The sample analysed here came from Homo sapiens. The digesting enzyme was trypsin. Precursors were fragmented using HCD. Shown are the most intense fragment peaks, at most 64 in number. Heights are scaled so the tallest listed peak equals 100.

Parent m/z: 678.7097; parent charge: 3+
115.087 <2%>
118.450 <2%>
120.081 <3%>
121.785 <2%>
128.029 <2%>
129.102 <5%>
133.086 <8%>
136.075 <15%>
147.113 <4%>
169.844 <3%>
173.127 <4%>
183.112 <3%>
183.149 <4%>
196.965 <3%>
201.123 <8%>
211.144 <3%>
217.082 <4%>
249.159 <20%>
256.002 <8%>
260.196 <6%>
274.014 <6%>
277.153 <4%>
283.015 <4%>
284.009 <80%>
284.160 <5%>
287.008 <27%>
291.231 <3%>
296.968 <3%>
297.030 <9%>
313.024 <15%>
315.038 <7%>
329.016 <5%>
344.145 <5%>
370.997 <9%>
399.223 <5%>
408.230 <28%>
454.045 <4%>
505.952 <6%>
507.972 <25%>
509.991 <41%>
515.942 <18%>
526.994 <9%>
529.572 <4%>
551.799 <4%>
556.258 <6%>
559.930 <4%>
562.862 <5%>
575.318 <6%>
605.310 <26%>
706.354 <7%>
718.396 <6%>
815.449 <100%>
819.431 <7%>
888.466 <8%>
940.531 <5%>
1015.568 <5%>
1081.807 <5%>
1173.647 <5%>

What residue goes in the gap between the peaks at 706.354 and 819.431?
The spacing comes out at 113.077. That corresponds to leucine or isoleucine (L/I), residue mass 113.084.

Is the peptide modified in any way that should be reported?
None.

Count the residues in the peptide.
Its length is 18 residues.

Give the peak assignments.
y1-H2O	129.102
Y immonium	136.075
y1	147.113
a2	249.159
y2	260.196
b2	277.153
y7-H2O²⁺	399.223
y7²⁺	408.230
internal PLSEE	556.258
b5	575.318
y5	605.310
b6	706.354
y6	718.396
y7	815.449
b7	819.431
b8-H2O	888.466
y9	1015.568

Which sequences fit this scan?
YLGLQMLSLTVPLSEELK
Estimated confidence: confident